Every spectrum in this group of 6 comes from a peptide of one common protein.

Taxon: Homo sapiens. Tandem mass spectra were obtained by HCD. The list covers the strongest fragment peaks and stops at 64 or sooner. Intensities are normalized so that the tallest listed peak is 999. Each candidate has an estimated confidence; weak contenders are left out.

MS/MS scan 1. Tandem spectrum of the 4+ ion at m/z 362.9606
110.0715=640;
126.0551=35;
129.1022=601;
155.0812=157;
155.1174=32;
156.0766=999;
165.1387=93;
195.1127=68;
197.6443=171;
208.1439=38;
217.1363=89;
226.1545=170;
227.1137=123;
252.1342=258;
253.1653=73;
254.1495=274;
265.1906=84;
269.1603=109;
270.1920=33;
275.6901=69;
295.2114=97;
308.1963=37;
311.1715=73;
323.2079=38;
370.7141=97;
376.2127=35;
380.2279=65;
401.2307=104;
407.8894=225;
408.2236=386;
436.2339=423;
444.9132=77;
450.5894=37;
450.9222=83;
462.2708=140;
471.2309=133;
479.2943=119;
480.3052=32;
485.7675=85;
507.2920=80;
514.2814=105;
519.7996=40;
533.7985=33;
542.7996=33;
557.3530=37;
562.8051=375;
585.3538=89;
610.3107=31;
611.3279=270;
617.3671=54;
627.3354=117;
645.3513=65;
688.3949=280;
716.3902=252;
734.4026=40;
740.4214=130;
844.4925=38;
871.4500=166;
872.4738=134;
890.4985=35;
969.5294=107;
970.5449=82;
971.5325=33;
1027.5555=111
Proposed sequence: VKPPGVMIRPFAH [0.99]
Fragment ions: 110.0715 = immonium H, 155.0812 = PG internal, 156.0766 = y1, 195.1127 = PP internal, 226.1545 = KP internal, 227.1137 = y2, 252.1342 = PPG internal, 254.1495 = PGV internal, 270.1920 = IR internal, 308.1963 = b3-17, 323.2079 = KPP internal, 370.7141 = y6^2, 380.2279 = KPPG internal, 401.2307 = MIR internal, 407.8894 = y11^3, 436.2339 = y7^2, 450.5894 = y12^3, 462.2708 = b5-17, 471.2309 = y4, 479.2943 = b5, 485.7675 = y8^2, 514.2814 = y9^2, 562.8051 = y10^2, 610.3107 = y5-17, 611.3279 = y11^2, 627.3354 = y5, 740.4214 = y6, 871.4500 = y7, 1027.5555 = y9

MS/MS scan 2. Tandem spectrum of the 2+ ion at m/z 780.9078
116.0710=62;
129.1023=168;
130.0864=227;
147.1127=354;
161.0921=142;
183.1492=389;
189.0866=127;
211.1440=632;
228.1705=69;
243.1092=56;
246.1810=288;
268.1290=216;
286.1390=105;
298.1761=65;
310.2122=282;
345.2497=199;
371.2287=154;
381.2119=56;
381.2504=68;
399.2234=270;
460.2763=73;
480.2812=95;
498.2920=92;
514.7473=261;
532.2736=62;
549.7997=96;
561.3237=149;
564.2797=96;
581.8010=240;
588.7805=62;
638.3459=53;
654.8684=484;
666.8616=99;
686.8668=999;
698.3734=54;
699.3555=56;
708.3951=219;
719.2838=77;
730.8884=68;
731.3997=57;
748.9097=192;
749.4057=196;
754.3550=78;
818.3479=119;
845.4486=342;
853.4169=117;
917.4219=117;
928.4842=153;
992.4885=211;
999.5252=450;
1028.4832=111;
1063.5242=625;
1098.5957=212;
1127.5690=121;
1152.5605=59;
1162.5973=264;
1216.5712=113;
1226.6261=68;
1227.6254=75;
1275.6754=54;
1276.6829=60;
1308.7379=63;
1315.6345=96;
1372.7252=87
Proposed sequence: TSPLVAM[Oxidation]HFTDVVK [0.99]
Fragment ions: 129.1023 = y1-18, 130.0864 = y1-17, 147.1127 = y1, 161.0921 = a2, 183.1492 = PL-28 internal, 189.0866 = b2, 211.1440 = PL internal, 228.1705 = y2-18, 246.1810 = y2, 268.1290 = b3-18, 286.1390 = b3, 298.1761 = SPL internal, 310.2122 = PLV internal, 345.2497 = y3, 371.2287 = a4, 381.2119 = b4-18, 381.2504 = PLVA internal, 399.2234 = b4, 460.2763 = y4, 480.2812 = b5-18, 498.2920 = b5, 549.7997 = y10-64^2, 561.3237 = y5, 581.8010 = y10^2, 638.3459 = y11^2, 654.8684 = y12-64^2, 686.8668 = y12^2, 708.3951 = y6, 748.9097 = precursor-64^2, 749.4057 = precursor-64^2 13C, 845.4486 = y7, 853.4169 = b8, 928.4842 = y8-64, 992.4885 = y8, 999.5252 = y9-64, 1063.5242 = y9, 1098.5957 = y10-64, 1152.5605 = b11-64, 1162.5973 = y10, 1216.5712 = b11, 1275.6754 = y11, 1276.6829 = y11 13C, 1308.7379 = y12-64, 1315.6345 = b12, 1372.7252 = y12

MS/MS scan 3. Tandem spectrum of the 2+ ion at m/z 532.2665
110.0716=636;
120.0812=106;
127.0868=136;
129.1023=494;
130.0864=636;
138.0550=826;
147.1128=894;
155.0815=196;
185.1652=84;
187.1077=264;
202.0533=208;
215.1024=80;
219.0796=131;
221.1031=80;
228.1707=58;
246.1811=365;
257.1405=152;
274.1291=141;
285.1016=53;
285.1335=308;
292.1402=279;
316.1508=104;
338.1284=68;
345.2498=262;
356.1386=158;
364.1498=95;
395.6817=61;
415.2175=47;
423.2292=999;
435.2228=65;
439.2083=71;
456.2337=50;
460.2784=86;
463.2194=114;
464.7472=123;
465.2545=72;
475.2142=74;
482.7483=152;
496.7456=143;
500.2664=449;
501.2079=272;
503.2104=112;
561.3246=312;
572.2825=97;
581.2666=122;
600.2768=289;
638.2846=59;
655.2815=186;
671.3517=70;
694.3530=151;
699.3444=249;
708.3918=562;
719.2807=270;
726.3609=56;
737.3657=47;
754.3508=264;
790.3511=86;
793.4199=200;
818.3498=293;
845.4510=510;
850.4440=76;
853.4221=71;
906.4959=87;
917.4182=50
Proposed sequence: AM[Oxidation]HFTDVVK [0.99]
Fragment ions: 110.0716 = immonium H, 120.0812 = immonium F, 129.1023 = y1-18, 130.0864 = y1-17, 147.1128 = y1, 155.0815 = b2-64, 187.1077 = DV-28 internal, 215.1024 = DV internal, 219.0796 = b2, 228.1707 = y2-18, 246.1811 = y2, 257.1405 = HF-28 internal, 285.1016 = M[Oxidation]H internal, 285.1335 = HF internal, 292.1402 = b3-64, 316.1508 = TDV internal, 338.1284 = b3-18, 345.2498 = y3, 356.1386 = b3, 364.1498 = FTD internal, 415.2175 = TDVV internal, 423.2292 = y7^2, 439.2083 = b4-64, 460.2784 = y4, 463.2194 = FTDV internal, 464.7472 = y8-64^2, 475.2142 = a4, 496.7456 = y8^2, 500.2664 = precursor-64^2, 501.2079 = HFTD internal, 503.2104 = b4, 561.3246 = y5, 655.2815 = b6-64, 708.3918 = y6, 719.2807 = b6, 754.3508 = b7-64, 790.3511 = a7, 818.3498 = b7, 845.4510 = y7, 853.4221 = b8-64, 917.4182 = b8

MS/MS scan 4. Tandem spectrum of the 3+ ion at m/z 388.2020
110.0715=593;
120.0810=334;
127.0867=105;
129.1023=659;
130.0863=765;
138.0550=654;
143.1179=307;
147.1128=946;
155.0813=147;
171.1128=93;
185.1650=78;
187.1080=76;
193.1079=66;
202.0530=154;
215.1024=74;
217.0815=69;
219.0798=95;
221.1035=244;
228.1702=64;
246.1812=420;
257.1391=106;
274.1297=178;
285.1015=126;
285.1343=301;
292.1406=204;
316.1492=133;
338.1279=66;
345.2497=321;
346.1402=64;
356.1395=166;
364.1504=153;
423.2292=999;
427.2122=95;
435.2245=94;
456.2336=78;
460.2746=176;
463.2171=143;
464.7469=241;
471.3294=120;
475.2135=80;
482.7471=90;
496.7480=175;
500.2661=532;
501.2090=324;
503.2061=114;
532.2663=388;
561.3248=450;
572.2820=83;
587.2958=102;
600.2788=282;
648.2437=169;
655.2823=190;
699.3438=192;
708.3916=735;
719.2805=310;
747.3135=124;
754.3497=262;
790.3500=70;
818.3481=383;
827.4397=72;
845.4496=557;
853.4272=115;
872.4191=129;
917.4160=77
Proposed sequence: VAM[Oxidation]HFTDVVK [0.99]
Fragment ions: 110.0715 = immonium H, 120.0810 = immonium F, 129.1023 = y1-18, 130.0863 = y1-17, 143.1179 = a2, 147.1128 = y1, 171.1128 = b2, 187.1080 = DV-28 internal, 215.1024 = DV internal, 217.0815 = TD internal, 219.0798 = AM[Oxidation] internal, 228.1702 = y2-18, 246.1812 = y2, 257.1391 = HF-28 internal, 285.1015 = M[Oxidation]H internal, 285.1343 = HF internal, 316.1492 = TDV internal, 345.2497 = y3, 346.1402 = FTD-18 internal, 356.1395 = AM[Oxidation]H internal, 364.1504 = FTD internal, 423.2292 = y7^2, 460.2746 = y4, 463.2171 = FTDV internal, 464.7469 = y8-64^2, 496.7480 = y8^2, 500.2661 = y9-64^2, 501.2090 = HFTD internal, 503.2061 = AM[Oxidation]HF internal, 532.2663 = y9^2, 561.3248 = y5, 708.3916 = y6, 754.3497 = b7-64, 790.3500 = a7, 818.3481 = b7, 827.4397 = y7-18, 845.4496 = y7, 917.4160 = b8

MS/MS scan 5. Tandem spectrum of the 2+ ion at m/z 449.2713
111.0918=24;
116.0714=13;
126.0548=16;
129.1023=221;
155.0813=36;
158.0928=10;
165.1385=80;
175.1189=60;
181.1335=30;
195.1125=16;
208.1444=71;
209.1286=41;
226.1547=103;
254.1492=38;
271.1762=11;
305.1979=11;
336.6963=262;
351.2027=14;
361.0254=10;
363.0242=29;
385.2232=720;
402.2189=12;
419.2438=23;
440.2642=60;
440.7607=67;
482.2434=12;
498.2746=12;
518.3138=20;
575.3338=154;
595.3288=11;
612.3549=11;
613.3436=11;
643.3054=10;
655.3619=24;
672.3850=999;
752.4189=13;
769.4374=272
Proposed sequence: KPPGVMIR [0.99]
Fragment ions: 155.0813 = PG internal, 158.0928 = y1-17, 175.1189 = y1, 195.1125 = PP internal, 208.1444 = b2-18, 209.1286 = b2-17, 226.1547 = b2, 254.1492 = PGV internal, 271.1762 = y2-17, 305.1979 = b3-18, 336.6963 = y6^2, 351.2027 = PPGV internal, 385.2232 = y7^2, 402.2189 = y3-17, 419.2438 = y3, 440.2642 = precursor-18^2, 440.7607 = precursor-17^2, 482.2434 = PPGVM internal, 498.2746 = PGVMI internal, 518.3138 = y4, 575.3338 = y5, 595.3288 = PPGVMI internal, 655.3619 = y6-17, 672.3850 = y6, 752.4189 = y7-17, 769.4374 = y7

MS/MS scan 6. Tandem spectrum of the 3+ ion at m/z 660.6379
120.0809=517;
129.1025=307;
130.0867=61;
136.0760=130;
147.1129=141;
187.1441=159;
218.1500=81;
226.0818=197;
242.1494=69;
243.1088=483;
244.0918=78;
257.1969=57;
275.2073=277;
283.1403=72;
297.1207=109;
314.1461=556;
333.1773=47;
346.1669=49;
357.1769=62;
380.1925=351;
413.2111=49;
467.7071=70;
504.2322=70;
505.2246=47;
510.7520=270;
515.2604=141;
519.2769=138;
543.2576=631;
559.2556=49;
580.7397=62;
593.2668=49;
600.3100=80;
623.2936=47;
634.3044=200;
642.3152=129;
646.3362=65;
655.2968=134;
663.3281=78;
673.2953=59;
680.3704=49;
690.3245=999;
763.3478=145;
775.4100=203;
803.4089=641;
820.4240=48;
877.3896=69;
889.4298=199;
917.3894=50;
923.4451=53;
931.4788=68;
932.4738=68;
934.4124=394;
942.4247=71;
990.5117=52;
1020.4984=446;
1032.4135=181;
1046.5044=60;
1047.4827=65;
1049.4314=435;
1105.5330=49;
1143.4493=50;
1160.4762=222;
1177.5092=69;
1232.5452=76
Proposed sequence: PPGQYFIQDGNEDEDKK [0.99]
Fragment ions: 120.0809 = immonium F, 129.1025 = y1-18, 130.0867 = y1-17, 136.0760 = immonium Y, 147.1129 = y1, 242.1494 = IQ internal, 244.0918 = QD internal, 257.1969 = y2-18, 275.2073 = y2, 283.1403 = PGQ internal, 357.1769 = IQD internal, 380.1925 = b4, 467.7071 = y8^2, 515.2604 = a5, 519.2769 = y4, 543.2576 = b5, 580.7397 = y10-17^2, 634.3044 = y5, 673.2953 = b6-17, 690.3245 = b6, 763.3478 = y6, 775.4100 = a7, 803.4089 = b7, 877.3896 = y7, 934.4124 = y8, 1032.4135 = y9-17, 1049.4314 = y9, 1160.4762 = y10-17

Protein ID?
Protein ATP1B4 (ATP1B4, Q9UN42).

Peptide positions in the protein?
VKPPGVMIRPFAH (149-161), KPPGVMIR (150-157), PPGQYFIQDGNEDEDKK (202-218), TSPLVAMHFTDVVK (308-321), VAMHFTDVVK (312-321), AMHFTDVVK (313-321).

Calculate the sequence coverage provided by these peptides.
12%, that is 44 of 357 residues.